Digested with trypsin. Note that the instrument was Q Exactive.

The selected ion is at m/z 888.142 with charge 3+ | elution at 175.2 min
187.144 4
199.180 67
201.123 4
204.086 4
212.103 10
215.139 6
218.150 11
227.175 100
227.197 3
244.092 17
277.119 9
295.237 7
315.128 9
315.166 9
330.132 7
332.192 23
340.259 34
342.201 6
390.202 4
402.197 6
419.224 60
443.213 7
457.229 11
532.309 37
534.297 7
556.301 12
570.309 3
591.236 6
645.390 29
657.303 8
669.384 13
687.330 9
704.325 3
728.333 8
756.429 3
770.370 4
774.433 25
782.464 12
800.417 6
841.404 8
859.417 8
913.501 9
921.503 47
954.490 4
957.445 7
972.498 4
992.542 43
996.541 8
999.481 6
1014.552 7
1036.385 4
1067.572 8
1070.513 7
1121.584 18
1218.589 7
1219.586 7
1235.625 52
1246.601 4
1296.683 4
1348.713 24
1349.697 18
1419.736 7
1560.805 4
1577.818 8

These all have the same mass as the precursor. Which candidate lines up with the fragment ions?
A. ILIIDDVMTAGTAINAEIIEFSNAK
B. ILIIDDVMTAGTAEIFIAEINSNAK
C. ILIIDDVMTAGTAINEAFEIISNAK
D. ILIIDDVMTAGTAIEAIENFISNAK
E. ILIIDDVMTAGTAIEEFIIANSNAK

C (ILIIDDVMTAGTAINEAFEIISNAK). Matching b and y ions: 14 for A, 11 for B, 18 for C, 13 for D and 12 for E.

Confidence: 0.99
Fragment annotation: {"218.150": "y2", "332.192": "y3", "419.224": "y4", "532.309": "y5", "645.390": "y6", "774.433": "y7", "921.503": "y8", "992.542": "y9", "1121.584": "y10", "1235.625": "y11", "1348.713": "y12", "1419.736": "y13", "1577.818": "y15", "227.175": "b2", "340.259": "b3", "782.464": "b7", "913.501": "b8", "1014.552": "b9", "201.123": "y2-NH3", "315.166": "y3-NH3", "402.197": "y4-NH3", "756.429": "y7-H2O", "1218.589": "y11-NH3", "996.541": "b9-H2O", "1067.572": "b10-H2O", "1296.683": "b13-H2O", "199.180": "a2", "244.092": "internal NE", "277.119": "internal FE", "315.128": "internal NEA", "330.132": "internal DDV", "342.201": "internal IID", "390.202": "internal FEI", "443.213": "internal IDDV", "457.229": "internal IIDD", "1219.586": "y11-NH3 M+1"}